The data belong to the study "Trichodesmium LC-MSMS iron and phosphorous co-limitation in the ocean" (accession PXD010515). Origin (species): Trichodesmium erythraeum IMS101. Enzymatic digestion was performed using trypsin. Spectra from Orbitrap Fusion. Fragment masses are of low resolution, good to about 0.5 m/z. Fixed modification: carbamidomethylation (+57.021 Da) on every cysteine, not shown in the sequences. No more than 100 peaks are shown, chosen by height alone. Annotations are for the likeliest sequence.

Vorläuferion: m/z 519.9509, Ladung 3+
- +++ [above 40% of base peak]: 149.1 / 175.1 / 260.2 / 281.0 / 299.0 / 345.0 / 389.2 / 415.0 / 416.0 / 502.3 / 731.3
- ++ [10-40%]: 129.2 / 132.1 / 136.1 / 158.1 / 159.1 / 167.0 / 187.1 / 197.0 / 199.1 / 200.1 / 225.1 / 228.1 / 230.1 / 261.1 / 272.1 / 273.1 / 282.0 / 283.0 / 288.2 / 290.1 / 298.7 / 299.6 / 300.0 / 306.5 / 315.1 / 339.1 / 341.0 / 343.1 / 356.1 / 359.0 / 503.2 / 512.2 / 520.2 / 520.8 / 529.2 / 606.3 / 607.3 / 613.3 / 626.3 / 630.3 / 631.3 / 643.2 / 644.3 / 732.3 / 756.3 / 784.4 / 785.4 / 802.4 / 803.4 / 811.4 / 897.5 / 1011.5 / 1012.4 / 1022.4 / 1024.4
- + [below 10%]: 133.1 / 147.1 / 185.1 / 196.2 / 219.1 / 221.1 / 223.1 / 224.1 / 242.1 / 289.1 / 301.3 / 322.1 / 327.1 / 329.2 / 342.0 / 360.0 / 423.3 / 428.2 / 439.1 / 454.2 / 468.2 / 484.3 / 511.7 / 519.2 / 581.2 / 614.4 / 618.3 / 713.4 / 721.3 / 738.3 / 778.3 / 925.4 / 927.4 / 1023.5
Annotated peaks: y1 +R at 175.1 | y2 +D at 290.1 | y3 +V at 389.2 | y4 +I at 502.3 | y5 +Q at 630.3 | y6 +T at 731.3 | y7 +A at 802.4 | b2 +TW at 288.2 | b4 +QI at 529.2 | b5 +N at 643.2 | b6 +L at 756.3 | y2-H2O at 272.1 | y4-H2O at 484.3 | y5-NH3 at 613.3 | b4-NH3 at 512.2 | b6-H2O at 738.3 | a2 at 260.2 | imm W at 159.1 | y4 13C at 503.2 | y5-NH3 13C at 614.4 | y5 13C at 631.3 | b5 13C at 644.3 | y6 13C at 732.3 | y7 13C at 803.4
Ranked matches:
  TWQINLATQIVDR, very high
Mods: none | Backbone bonds with an ion: 10 of 12 | From protein: Uncharacterized protein (Tery_3039, Q10ZY4) | Position in protein: 25-37 | Taxon: Trichodesmium erythraeum | Precursor neutral mass: 1556.831 Da | Order not shown by the fragments: T1-W2, Q3-I4